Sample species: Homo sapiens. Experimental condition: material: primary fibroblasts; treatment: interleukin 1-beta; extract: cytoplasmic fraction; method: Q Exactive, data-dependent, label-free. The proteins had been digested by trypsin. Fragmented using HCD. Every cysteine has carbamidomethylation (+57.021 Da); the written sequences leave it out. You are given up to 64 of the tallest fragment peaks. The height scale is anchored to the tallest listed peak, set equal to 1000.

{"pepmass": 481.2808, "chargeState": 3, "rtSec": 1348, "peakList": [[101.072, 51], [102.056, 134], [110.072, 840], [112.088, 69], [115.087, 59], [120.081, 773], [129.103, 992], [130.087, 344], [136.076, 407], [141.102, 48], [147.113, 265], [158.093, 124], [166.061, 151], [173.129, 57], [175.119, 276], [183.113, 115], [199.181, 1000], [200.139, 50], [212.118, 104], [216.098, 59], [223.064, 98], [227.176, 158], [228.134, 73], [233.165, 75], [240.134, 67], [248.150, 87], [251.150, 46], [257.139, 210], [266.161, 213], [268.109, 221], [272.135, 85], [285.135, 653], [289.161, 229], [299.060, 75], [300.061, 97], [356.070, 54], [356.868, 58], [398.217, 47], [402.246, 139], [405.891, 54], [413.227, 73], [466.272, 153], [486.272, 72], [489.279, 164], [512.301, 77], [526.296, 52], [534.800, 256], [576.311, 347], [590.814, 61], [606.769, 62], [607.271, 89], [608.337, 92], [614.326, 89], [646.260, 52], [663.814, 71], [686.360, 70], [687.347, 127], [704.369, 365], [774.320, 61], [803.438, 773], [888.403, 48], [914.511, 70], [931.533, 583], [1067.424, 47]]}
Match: LIFHKVQSSLGGR (0.99)
Molecular formula: C65H108N20O17 | Calculated monoisotopic mass: 1440.8201 Da | Error: +0.3 ppm | Bonds covered: 10 of 12 | Protein match: Long-chain-fatty-acid--CoA ligase 1 (ACSL1, P33121) | Position in protein: 415-427 | Taxon: Homo sapiens | Measured neutral mass: 1440.821 Da | Order not shown by the fragments: none
Identified fragments: 175.119 y1 | 289.161 y3 | 402.246 y4 | 489.279 y5 | 576.311 y6 | 704.369 y7 | 803.438 y8 | 931.533 y9 | 466.272 y9^2 | 534.800 y10^2 | 356.868 y10^3 | 608.337 y11^2 | 405.891 y11^3 | 227.176 b2 | 158.093 y1-NH3 | 272.135 y3-NH3 | 686.360 y7-H2O | 687.347 y7-NH3 | 914.511 y9-NH3 | 199.181 a2 | 200.139 internal-VQ-CO | 216.098 internal-QS | 228.134 internal-VQ | 257.139 internal-FH-CO | 266.161 internal-HK | 285.135 internal-FH | 398.217 internal-IFH | 413.227 internal-FHK | 512.301 internal-FHKV | 101.072 imm Q | 110.072 imm H | 112.088 imm R-NH3 | 120.081 imm F